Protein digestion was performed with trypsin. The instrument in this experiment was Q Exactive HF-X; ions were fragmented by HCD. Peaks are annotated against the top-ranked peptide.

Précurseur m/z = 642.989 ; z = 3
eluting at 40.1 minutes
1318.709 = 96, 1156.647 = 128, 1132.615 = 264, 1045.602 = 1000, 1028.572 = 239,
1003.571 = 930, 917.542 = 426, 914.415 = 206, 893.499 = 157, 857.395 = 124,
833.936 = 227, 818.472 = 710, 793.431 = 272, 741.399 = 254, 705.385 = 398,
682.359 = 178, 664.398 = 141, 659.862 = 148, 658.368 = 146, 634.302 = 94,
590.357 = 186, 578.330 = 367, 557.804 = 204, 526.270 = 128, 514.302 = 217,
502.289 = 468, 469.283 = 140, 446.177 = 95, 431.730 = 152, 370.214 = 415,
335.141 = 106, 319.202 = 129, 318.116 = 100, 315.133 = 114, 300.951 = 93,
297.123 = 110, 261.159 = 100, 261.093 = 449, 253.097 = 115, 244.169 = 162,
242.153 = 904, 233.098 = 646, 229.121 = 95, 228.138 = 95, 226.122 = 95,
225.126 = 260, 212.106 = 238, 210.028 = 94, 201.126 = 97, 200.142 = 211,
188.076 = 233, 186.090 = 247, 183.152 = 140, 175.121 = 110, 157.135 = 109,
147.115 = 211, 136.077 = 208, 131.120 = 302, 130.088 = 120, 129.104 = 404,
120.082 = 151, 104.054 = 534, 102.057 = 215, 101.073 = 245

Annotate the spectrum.
* 147.115 = y1
* 793.431 = y6
* 1003.571 = y8
* 502.289 = y8++
* 1132.615 = y9
* 1318.709 = y11
* 659.862 = y11++
* 741.399 = y12++
* 833.936 = y14++
* 261.093 = b2
* 318.116 = b3
* 446.177 = b4
* 129.104 = y1-H2O
* 130.088 = y1-NH3
* 557.804 = y9-H2O++
* 233.098 = a2
* 297.123 = internal-EGQ-H2O
* 315.133 = internal-EGQ
* 101.073 = imm. Q
* 102.057 = imm. E
* 104.054 = imm. M
* 136.077 = imm. Y

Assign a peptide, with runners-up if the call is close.
MEGQYSVEPIETRPYK
ID confidence: 99%
Another precursor seems to contribute: IQQVIDATVATK, charge 2, m/z 643.88; its peaks: b2 242.153, y3 319.202, b3 370.214, b4 469.283, y6 590.357, y7 705.385, y8 818.472, y9 917.542, y10 1045.602